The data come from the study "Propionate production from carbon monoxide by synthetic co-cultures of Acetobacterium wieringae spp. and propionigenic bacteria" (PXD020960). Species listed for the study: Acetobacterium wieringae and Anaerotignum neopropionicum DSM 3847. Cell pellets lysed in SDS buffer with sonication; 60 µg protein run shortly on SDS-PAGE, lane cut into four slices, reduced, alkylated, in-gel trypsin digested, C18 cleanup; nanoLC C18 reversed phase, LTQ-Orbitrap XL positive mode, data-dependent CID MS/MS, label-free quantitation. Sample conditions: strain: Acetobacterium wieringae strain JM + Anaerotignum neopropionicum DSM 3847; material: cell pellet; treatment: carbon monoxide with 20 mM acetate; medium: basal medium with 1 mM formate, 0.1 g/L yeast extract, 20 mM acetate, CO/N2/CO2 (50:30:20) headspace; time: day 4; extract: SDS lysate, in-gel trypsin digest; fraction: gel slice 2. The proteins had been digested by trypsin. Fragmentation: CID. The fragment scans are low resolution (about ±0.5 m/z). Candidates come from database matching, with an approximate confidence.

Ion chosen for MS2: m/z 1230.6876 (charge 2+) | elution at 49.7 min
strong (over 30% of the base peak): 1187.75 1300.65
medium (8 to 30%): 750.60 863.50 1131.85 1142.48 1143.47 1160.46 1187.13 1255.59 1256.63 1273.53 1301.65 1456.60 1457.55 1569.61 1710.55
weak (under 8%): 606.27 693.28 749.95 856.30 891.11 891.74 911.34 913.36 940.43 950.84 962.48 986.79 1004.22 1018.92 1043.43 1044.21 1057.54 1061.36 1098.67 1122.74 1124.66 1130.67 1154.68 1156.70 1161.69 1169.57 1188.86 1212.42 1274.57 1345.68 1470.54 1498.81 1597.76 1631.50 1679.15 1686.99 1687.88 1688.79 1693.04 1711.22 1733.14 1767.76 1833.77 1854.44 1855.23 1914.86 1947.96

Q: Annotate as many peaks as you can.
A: y5 (606.27), y6 +S (693.28), y8 +LG (863.50), y9 +V (962.48), y11 +PQ (1187.75), y12 +I (1300.65), y14 +GV (1456.60), y15 +L (1569.61), y17 +TY (1833.77), y18 +N (1947.96), y22^2+ (1131.85), b10 (1004.22), b11 +G (1061.36), b12 +V (1160.46), b13 +I (1273.53), b15 +PQ (1498.81), b16 +V (1597.76), b17 +L (1710.55), b18 +G (1767.76), y11-H2O (1169.57), b11-H2O (1043.43), b12-H2O (1142.48), b13-H2O (1255.59), y11 13C (1188.86), b13 13C (1274.57), y12 13C (1301.65), y14 13C (1457.55)

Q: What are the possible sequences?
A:
- VVGSGINTYLGVIPQVLGSPNFTK 99%

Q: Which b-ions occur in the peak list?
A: b10, b11, b12, b13, b15, b16, b17 and b18.

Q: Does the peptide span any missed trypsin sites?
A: None present.

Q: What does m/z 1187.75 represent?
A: At m/z 1187.75 the ion is y11, which denotes the last 11 residues (PQVLGSPNFTK), charge 1+.